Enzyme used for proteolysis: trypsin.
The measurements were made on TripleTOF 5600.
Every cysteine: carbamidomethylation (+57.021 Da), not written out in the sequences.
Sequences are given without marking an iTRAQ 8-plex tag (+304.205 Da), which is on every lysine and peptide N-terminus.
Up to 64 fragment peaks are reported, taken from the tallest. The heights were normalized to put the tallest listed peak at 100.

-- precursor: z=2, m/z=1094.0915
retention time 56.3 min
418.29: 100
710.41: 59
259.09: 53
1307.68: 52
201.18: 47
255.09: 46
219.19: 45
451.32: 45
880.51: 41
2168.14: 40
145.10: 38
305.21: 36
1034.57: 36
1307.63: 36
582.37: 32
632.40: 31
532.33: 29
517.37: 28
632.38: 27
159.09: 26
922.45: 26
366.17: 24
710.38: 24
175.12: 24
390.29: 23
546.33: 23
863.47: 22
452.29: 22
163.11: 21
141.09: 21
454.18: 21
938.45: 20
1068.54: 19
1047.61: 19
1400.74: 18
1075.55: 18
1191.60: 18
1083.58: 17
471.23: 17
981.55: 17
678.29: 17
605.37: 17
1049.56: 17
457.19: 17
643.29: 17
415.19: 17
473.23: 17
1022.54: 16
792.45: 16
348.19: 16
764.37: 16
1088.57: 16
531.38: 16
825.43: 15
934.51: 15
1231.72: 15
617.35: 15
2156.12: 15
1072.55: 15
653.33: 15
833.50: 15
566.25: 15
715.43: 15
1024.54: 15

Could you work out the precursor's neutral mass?
(m/z − 1.00728) × 2 = 2186.168 Da.

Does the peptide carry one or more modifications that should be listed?
No, there is none to report.

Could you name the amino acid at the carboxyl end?
It is arginine (R).

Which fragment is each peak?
[(175.12, "y1"), (710.41, "y6"), (825.43, "y7"), (1307.68, "y12"), (418.29, "b1"), (517.37, "b2"), (632.38, "b3"), (880.51, "b5"), (1034.57, "b7"), (715.43, "b4-H2O")]

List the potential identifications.
* LVDTFPGQSIDFFGALR (prob. 0.99)

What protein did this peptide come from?
Ribulose bisphosphate carboxylase/oxygenase activase, chloroplastic (Fragments) (RCA, P85086), residues 124 to 140 (shared; other genes: 4).